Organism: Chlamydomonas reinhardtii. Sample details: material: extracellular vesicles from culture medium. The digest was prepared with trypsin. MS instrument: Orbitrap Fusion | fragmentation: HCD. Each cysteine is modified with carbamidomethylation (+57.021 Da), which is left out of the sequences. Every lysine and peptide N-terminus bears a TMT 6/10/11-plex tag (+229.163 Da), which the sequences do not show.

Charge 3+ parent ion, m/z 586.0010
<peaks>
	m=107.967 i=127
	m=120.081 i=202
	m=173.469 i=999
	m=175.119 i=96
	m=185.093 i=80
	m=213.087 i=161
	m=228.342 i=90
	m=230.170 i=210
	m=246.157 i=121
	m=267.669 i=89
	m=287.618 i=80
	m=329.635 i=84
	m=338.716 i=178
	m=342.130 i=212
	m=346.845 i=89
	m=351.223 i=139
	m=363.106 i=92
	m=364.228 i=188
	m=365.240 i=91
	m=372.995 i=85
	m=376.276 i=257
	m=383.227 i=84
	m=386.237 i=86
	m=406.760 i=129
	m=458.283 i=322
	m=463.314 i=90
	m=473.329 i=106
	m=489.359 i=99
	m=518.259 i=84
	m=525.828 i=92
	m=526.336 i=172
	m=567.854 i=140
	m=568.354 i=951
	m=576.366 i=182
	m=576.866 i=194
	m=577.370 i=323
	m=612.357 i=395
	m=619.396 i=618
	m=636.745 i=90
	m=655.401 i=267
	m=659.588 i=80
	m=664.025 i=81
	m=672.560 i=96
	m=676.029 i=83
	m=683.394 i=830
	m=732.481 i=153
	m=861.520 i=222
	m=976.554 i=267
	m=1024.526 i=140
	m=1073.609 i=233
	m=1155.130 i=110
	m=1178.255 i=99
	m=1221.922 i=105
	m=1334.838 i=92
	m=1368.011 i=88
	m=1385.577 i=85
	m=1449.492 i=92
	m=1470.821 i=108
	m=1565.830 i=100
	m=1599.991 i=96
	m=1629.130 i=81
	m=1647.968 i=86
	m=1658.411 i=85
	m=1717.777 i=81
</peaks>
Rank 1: LDPGAPDELFILAR
Assignment confidence: very high, 99%
Theoretical neutral mass: 1754.9770 Da | Precursor error: +2.4 ppm | Matched intensity: 37% | Bond coverage: 9 of 13 | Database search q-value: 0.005 | Organism: Chlamydomonas reinhardtii | Observed mass: 1754.981 Da | Residues whose order the peaks leave open: L1-D2, P3-G4, F10-L12
Ions assigned: 120.081 Imm-F, 175.119 y1, 230.170 tag ion, 246.157 y2, 342.130 PDE internal, 458.283 b2, 612.357 b4, 619.396 y5, 655.401 a5, 683.394 b5, 732.481 y6, 861.520 y7, 976.554 y8, 1024.526 b8, 1073.609 y9